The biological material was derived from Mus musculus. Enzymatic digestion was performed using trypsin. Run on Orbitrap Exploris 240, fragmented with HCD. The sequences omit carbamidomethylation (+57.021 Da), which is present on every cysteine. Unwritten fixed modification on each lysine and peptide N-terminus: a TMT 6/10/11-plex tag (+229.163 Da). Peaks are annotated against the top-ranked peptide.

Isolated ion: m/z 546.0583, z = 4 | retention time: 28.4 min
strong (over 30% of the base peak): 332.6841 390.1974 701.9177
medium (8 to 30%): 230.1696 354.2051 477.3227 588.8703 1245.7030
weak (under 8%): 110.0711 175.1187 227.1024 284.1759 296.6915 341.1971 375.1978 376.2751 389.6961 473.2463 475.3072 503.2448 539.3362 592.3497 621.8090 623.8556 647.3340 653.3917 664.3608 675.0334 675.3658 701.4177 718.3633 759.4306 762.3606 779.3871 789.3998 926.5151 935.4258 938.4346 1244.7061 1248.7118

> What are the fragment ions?
376.2751 → y1 +K
477.3227 → y2 +T
592.3497 → y3 +D
475.3072 → y4++ +K
539.3362 → y5++ +Q
588.8703 → y6++ +V
653.3917 → y7++ +E
701.9177 → y8++ +P
759.4306 → y9++ +D
664.3608 → b3 +RYD
332.6841 → b3++
779.3871 → b4 +D
390.1974 → b4++
503.2448 → b6++ +PE
647.3340 → b3-NH3
762.3606 → b4-NH3
227.1024 → internal PE
926.5151 → internal PEVQKD
230.1696 → tag ion

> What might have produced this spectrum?
RYDDPEVQKDTK 0.99

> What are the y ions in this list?
y1, y2, y3, y4, y5, y6, y7, y8 and y9.

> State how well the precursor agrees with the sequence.
Since the calculated m/z is 546.0584, the error works out to -0.2 ppm.

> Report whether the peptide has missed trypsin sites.
Uncut after R1 and K9; total 2.